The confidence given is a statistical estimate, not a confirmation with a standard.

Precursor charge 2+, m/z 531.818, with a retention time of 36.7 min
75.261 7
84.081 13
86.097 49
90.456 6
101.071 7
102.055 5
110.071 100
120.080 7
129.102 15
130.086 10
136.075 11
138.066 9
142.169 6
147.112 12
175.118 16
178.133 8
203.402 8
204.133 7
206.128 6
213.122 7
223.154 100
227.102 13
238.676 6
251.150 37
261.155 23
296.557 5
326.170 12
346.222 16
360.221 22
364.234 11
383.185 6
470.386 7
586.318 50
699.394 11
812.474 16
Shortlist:
* HILLPEVGGK, 99%
Modified residues: none
Calculated mass: 1061.6233 Da
Intensity explained: 81%
Backbone bonds with an ion: 7 of 9
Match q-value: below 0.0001
Taxon: Nitrospira moscoviensis
Neutral mass: 1061.621 Da
Order taken from the database: H1-I2, P5-E6
Explained peaks: y1 = 147.112, y2 = 204.133, y3 = 261.155, y4 = 360.221, y6 = 586.318, y7 = 699.394, y8 = 812.474, b2 = 251.150, b3 = 364.234, y1-18 = 129.102, y1-17 = 130.086, b3-18 = 346.222, a2 = 223.154, internal-PE = 227.102, internal-PEV = 326.170, imm K-17 = 84.081, imm L/I = 86.097, imm E = 102.055, imm H = 110.071

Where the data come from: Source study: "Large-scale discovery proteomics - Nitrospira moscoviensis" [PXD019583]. Sample source (organism): Nitrospira moscoviensis. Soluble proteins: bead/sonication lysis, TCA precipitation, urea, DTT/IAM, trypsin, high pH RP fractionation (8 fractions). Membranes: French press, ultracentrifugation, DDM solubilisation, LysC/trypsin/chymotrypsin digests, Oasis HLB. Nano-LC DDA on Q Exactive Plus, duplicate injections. Recorded for this sample: run type: fraction series; strain: M-1; genome: NZ_CP011801.1; material: cells; medium: NOB mineral salts medium with nitrite; setting: membrane bioreactor, steady state; extract: soluble protein fraction, high pH reversed-phase fractionated; fraction: high pH fraction 8. Proteins were proteolysed with trypsin.